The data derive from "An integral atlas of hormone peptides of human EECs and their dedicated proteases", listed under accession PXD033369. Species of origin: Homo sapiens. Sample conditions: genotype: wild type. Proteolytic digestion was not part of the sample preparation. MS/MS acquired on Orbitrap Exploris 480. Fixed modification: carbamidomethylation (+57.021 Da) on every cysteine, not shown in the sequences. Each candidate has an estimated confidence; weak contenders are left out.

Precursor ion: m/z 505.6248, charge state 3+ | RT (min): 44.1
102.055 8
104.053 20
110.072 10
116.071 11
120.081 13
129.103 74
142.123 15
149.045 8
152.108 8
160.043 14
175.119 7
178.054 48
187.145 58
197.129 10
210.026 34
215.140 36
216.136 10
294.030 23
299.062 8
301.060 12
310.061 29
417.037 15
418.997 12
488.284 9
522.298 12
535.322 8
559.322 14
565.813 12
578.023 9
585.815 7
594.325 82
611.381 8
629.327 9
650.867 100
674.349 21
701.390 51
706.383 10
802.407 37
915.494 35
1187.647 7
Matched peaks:
ion	m/z
y_1	175.119
y_4	488.284
y_5	559.322
y_6	674.349
y_7	802.407
y_8	915.494
y_9++	522.298
y_10++	565.813
y_11	1187.647
y_11++	594.325
y_12++	650.867
y_13++	701.390
b_2	215.140
y_11-NH3++	585.815
b_2-H2O	197.129
a_2	187.145
internal SK	216.136
imm(E)	102.055
Peptide call: LTIGSKLQDAEIAR
Match confidence: 99%
Modifications: none | Formula: C65H115N19O22 | Theoretical neutral mass: 1513.8464 Da | Mass error: +4.1 ppm | Cleavages seen: 11 of 13 | From protein: Protein S100-A6 (S100A6, P06703) | Stretches of unproven order: E11-A13